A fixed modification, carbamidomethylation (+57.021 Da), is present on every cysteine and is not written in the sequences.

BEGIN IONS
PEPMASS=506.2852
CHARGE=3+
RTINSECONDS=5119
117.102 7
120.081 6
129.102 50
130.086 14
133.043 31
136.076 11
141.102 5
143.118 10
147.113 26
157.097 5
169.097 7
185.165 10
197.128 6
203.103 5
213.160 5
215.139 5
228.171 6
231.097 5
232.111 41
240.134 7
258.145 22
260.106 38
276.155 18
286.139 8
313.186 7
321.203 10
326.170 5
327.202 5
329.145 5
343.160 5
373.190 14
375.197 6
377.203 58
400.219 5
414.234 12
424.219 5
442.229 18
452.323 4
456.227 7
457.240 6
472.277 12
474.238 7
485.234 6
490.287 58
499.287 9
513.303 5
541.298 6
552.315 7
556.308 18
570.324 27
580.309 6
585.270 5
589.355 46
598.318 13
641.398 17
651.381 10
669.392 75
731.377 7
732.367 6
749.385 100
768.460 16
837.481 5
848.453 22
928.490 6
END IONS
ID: VKGVDGLVCVLTEK 0.99
Mass error: +0.5 ppm; Share of listed intensity explained: 78%; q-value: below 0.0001; Protein: Glyoxylate reductase/hydroxypyruvate reductase (grhprb, A0A8C4IWT2); Taxon: Dicentrarchus labrax; Measured neutral mass: 1515.834 Da; Order not fixed by the main ion series: V1-K2, G3-D5
Peak assignments: 749.385 y6, 669.392 b7, 490.287 y4, 377.203 y3, 129.102 y1-18, 589.355 y5, 232.111 int VC-28, 260.106 int VC, 133.043 imm(C(cam)), 147.113 y1, 848.453 y7, 258.145 y2-18, 276.155 y2, 556.308 b6, 641.398 a7, 768.460 b8, 130.086 y1-17, 373.190 int LVC, 472.277 y4-18, 651.381 b7-18, 185.165 int LV-28, 499.287 b5, 286.139 int DGL, 731.377 y6-18, 474.238 int CVLT, 928.490 b9, 375.197 y6(2+), 228.171 b2, 197.128 int LT-18, 213.160 int LV, 400.219 int KGVD, 215.139 int LT, 231.097 int TE, 329.145 int GVDG, 203.103 int TE-28, 157.097 int GV

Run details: Organism of origin: Dicentrarchus labrax. Protease used: trypsin. MS instrument: Q Exactive.